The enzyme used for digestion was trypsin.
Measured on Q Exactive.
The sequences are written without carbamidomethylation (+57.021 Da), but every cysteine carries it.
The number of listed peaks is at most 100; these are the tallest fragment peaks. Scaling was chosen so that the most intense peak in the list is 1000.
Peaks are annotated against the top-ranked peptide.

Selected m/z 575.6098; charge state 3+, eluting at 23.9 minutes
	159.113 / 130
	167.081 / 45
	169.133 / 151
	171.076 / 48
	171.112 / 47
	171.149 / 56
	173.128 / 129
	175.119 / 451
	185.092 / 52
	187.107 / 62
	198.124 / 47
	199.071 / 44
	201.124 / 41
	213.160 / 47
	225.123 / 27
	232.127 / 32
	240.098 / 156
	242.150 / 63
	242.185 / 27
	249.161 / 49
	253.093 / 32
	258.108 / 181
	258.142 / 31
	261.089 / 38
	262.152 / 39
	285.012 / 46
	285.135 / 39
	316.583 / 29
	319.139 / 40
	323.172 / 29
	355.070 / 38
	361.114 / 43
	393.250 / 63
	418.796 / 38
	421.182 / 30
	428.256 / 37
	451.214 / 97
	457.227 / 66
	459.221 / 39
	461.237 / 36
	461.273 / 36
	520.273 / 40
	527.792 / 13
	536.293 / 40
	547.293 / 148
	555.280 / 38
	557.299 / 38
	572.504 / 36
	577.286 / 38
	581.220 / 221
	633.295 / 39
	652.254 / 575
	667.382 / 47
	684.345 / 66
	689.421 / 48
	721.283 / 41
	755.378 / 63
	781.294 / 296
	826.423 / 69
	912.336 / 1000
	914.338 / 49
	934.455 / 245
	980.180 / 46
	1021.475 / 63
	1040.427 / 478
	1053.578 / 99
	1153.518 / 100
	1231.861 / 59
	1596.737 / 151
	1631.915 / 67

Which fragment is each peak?
| m/z | ion |
|---|---|
| 175.119 | y1 |
| 421.182 | y3 |
| 581.220 | y4 |
| 652.254 | y5 |
| 781.294 | y6 |
| 912.336 | y7 |
| 1040.427 | y8 |
| 1153.518 | y9 |
| 1596.737 | y13 |
| 198.124 | b2-H2O |
| 555.280 | b5-NH3 |
| 667.382 | b6-H2O |
| 159.113 | int. SV-CO |
| 187.107 | int. SV |
| 240.098 | int. EQ-H2O |
| 242.150 | int. QL |
| 242.185 | int. LK |
| 258.108 | int. EQ |
| 261.089 | int. ME |

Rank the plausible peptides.
* KSVEQLKMEACMDR	very strong

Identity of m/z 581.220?
The peak at m/z 581.220 is y4: the last 4 residues (CMDR), charge 1+.

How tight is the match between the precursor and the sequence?
Taking 575.6091 as the calculated m/z, the error equals +1.2 ppm.

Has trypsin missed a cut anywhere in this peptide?
Cleavage did not occur after K1 and K7; the total is 2.